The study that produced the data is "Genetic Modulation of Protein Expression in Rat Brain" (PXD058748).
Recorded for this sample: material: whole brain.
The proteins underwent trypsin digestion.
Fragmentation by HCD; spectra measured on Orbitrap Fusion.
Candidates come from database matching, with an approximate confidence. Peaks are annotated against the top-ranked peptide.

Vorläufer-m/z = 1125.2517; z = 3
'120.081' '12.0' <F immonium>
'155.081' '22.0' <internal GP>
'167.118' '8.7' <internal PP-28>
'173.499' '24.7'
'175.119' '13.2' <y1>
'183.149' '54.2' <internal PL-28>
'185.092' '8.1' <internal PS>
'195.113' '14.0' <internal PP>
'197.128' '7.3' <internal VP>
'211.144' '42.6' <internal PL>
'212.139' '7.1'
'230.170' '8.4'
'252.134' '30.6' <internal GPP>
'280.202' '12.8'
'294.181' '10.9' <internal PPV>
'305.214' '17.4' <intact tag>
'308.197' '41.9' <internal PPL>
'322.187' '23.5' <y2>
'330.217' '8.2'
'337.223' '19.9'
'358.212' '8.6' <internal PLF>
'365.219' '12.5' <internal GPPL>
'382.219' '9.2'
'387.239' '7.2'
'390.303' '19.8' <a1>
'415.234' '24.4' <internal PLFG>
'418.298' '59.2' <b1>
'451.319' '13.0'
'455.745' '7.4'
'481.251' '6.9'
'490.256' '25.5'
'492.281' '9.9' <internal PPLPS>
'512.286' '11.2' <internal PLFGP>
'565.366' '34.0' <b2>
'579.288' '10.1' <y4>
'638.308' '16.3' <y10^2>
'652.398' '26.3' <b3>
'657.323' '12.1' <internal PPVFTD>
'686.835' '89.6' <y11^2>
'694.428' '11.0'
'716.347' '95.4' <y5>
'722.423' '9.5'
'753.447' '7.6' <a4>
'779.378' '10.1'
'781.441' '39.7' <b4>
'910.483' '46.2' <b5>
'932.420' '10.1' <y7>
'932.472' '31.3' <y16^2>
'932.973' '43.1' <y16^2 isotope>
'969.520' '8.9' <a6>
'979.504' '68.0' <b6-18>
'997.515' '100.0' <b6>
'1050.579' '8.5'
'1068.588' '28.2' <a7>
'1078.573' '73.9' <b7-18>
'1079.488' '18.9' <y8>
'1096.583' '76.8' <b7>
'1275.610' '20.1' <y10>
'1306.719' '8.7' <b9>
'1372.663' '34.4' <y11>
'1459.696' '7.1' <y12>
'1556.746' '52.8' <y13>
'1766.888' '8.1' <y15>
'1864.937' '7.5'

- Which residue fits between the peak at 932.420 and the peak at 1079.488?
  That is a gap of 147.068, so it matches phenylalanine (F) (residue mass 147.068).

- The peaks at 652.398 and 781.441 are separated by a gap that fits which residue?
  It works out to 129.043, which fits glutamate (E) (residue mass 129.043).

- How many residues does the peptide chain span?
  27 amino acid residues.

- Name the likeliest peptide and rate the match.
  [+304.2071]-IFSEESVPLFGPPLPSPPVFTDHQEFR, 99%

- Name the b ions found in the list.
  b1, b2, b3, b4, b5, b6, b7 and b9.

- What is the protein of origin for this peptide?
  GTPase activating Rap/RanGAP domain-like 3 (Garnl3, A0A8I5ZUD1), residues 447 to 473 (other genes whose proteins hold it: 1).